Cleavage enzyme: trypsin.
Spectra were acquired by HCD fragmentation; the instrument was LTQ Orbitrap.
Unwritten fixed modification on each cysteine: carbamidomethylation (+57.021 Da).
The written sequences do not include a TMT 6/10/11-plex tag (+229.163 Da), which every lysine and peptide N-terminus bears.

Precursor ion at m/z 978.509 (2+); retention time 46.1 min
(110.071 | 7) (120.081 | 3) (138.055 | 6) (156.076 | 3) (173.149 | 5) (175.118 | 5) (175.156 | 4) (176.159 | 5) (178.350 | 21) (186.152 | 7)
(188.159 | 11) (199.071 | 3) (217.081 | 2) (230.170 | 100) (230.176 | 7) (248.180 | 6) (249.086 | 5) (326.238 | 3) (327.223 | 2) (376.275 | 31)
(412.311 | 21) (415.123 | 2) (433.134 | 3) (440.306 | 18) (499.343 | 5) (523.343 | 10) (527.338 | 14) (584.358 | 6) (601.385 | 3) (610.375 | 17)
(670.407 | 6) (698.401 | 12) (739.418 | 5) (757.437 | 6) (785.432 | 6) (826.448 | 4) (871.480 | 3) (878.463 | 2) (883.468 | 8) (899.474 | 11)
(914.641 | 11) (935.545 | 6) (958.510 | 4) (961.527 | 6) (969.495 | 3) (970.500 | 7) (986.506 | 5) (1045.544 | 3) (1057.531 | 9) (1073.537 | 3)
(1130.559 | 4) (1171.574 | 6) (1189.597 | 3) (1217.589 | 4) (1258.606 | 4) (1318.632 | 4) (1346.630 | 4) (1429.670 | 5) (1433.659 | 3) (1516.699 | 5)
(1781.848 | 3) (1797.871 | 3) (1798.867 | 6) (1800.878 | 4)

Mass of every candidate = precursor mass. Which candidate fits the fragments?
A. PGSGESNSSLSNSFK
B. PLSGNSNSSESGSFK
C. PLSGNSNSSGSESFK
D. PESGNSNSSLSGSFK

Final answer: C, PLSGNSNSSGSESFK. In terms of matched b and y ions, the counts are 6 for A, 21 for B, 25 for C and 6 for D.

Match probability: 99%
Annotation:
230.170,cleaved tag
376.275,y1
412.311,a2
440.306,b2
610.375,y3
527.338,b3
698.401,b5
899.474,b7
523.343,y2
1057.531,y8
883.468,y6
970.500,y7
785.432,b6
584.358,b4
757.437,a6
670.407,a5
1171.574,y9
499.343,a3
739.418,y4
986.506,b8
1516.699,y13
1429.670,y12
1346.630,b12
1258.606,y10
826.448,y5
1130.559,b10
1217.589,b11
958.510,a8
1318.632,a12
871.480,a7
1073.537,b9
120.081,imm. F
1189.597,a11
199.071,int SE-H2O
1045.544,a9
1433.659,b13
969.495,precursor-H2O 2+
217.081,int SE
327.223,b1